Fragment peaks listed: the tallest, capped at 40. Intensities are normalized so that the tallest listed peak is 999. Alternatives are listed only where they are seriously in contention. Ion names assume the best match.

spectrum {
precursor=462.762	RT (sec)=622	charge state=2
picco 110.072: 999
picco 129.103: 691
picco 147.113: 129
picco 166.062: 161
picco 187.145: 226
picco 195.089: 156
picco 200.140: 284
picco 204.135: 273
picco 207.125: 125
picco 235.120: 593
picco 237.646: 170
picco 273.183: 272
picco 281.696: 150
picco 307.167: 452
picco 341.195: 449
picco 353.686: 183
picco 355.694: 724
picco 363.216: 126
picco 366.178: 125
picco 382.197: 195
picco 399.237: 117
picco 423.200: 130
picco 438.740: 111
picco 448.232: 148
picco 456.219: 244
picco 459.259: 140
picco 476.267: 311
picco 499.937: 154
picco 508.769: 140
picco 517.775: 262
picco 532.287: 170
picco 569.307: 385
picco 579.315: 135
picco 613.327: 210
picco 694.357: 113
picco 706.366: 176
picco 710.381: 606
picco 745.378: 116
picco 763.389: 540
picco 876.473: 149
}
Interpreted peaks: 110.072: imm H, 187.145: a2, 307.167: y5(2+), 355.694: y6(2+), 476.267: y4, 613.327: y5, 710.381: y6
Top candidate: ITPHMVAR
ID confidence: 90%
Share of listed intensity explained: 33%
Protein: HD domain protein (DVU_2903, Q727F2)
Measured neutral mass: 923.509 Da
Order taken from the database: I1-T2, M5-R8
Likely co-fragmented peptide: KKPHVNIGTIGHIDHGK, charge 4, m/z 463.52; its peaks: 147.113: y1, 204.135: y2, 341.195: y3, 456.219: y4, 569.307: y5, 706.366: y6, 763.389: y7, 876.473: y8

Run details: The study covers Nitratidesulfovibrio vulgaris str. Hildenborough and Methanococcus maripaludis S2. The sample: material: whole cells; medium: CCMA medium, anaerobic, 37 °C; time: stationary phase. Enzymatic digestion was performed using trypsin. The mass spectrometer used was Orbitrap Exploris 480, with HCD as the fragmentation method.